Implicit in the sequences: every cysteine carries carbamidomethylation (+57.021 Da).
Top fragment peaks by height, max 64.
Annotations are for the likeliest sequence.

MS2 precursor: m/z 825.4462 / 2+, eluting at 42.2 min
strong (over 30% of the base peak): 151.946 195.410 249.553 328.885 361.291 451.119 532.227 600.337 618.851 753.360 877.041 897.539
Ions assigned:
y_11++: 618.851
b_7: 753.360
y_8: 897.539
Potential peptides:
  VAENPQNPVTPEKVK - about even, 60%
  another sequence or form - about even, 40%

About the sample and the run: The sample was sourced from Aquifex aeolicus. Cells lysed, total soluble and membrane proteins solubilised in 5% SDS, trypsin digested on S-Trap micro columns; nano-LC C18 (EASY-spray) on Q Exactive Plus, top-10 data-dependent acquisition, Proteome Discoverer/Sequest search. Recorded for this sample: strain: VF5; material: cells; medium: SME mineral medium with H2/CO2 and thiosulfate; time: late exponential phase; extract: soluble fraction. Proteins were cut into peptides with trypsin. Fragmented by HCD.